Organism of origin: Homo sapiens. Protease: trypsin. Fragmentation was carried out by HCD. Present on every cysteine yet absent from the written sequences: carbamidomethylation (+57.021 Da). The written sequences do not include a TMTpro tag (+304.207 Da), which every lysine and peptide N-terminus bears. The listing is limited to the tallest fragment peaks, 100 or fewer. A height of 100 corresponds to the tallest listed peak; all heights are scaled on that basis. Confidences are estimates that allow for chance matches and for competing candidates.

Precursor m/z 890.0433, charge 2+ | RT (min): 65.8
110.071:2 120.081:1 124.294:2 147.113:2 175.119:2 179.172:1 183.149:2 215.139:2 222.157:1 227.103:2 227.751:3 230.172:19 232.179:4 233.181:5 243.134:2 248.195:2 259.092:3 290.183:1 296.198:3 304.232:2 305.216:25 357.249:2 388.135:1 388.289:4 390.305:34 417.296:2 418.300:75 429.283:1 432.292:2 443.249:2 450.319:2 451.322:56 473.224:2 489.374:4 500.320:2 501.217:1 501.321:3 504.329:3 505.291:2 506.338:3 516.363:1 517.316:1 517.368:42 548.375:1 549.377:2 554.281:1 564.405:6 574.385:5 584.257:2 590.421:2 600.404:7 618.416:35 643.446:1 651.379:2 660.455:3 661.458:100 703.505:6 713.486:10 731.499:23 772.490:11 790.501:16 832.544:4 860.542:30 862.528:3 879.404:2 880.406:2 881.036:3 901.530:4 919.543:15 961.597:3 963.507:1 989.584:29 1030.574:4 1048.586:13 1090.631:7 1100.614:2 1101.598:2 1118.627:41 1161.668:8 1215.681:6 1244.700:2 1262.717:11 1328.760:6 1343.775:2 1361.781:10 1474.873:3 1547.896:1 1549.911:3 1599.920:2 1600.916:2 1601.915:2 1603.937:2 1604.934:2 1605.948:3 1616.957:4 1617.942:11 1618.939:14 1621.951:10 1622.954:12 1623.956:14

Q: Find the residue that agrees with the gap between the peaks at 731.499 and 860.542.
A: The difference is 129.043, which corresponds to glutamate (E), residue mass 129.043.

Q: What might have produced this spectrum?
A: IVTLEEEPIK (confident, 99%)

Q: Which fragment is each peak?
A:
ion	m/z
int. TL	215.139
int. EP	227.103
int. LE	243.134
int. EE	259.092
whole tag	305.216
int. EEE	388.135
a1	390.305
b1	418.300
int. VTLE	443.249
y1	451.322
int. TLEE	473.224
a2	489.374
int. LEEE	501.217
b2	517.368
y2	564.405
a3	590.421
b3-H2O	600.404
b3	618.416
y3-H2O	643.446
y3	661.458
a4	703.505
b4-H2O	713.486
b4	731.499
y4-H2O	772.490
y4	790.501
a5	832.544
b5	860.542
precursor-H2O++	881.036
y5-H2O	901.530
y5	919.543
b6	989.584
y6-H2O	1030.574
y6	1048.586
a7	1090.631
b7-H2O	1100.614
b7	1118.627
y7	1161.668
b8	1215.681
y8-H2O	1244.700
y8	1262.717
b9	1328.760
y9-H2O	1343.775
y9	1361.781

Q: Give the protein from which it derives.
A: Dual E2 ubiquitin-conjugating enzyme/E3 ubiquitin-protein ligase BIRC6 (BIRC6, Q9NR09), residues 836 to 845.

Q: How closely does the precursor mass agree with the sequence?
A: Computed m/z 890.0416, giving +1.9 ppm error.

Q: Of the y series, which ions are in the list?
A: y1, y2, y3, y4, y5, y6, y7, y8 and y9.